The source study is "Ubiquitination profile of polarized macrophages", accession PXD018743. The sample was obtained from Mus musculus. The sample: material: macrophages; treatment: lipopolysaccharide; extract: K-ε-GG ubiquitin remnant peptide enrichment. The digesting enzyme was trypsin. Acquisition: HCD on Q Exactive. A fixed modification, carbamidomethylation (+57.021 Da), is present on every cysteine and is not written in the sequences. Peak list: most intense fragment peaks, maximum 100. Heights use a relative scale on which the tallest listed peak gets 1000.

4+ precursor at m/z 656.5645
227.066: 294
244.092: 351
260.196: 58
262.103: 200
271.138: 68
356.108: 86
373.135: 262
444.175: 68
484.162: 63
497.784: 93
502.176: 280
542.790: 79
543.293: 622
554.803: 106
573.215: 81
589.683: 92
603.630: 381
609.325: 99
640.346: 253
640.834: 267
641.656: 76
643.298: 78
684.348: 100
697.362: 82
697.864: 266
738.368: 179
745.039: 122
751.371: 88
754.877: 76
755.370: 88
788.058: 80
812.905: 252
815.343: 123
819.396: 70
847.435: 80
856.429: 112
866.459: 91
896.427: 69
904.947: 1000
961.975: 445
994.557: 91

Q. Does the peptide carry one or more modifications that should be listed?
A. The answer is yes: acetylation on the N-terminus and a diglycine remnant of ubiquitin on K6.

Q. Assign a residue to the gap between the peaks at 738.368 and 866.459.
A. The gap is 128.091, which matches lysine (K), residue mass 128.095.

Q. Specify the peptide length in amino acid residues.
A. Residue count: 22.

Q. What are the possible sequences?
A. (+42.01)-SDQEAK(+114.04)PSTEDLGDKKEGEYIK
Conf.: very high

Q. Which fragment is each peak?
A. 227.066 -> b2-H2O | 244.092 -> int DQ | 260.196 -> y2 | 356.108 -> b3-NH3 | 373.135 -> b3 | 444.175 -> int DQEA | 484.162 -> b4-H2O | 497.784 -> y8++ | 502.176 -> b4 | 573.215 -> b5 | 603.630 -> y16+++ | 609.325 -> y5 | 640.346 -> y11++ | 684.348 -> y17+++ | 697.864 -> y12++ | 738.368 -> y6 | 812.905 -> y14++ | 815.343 -> b6 | 856.429 -> y15++ | 866.459 -> y7 | 896.427 -> y16-NH3++ | 904.947 -> y16++ | 994.557 -> y8

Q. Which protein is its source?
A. Small ubiquitin-related modifier 1 (Sumo1, P63166), residues 2 to 23; number of other genes with the same peptide: 1.

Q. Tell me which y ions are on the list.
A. y2, y5, y6, y7, y8, y11, y12, y14, y15, y16 and y17.

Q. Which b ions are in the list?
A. b3, b4, b5 and b6.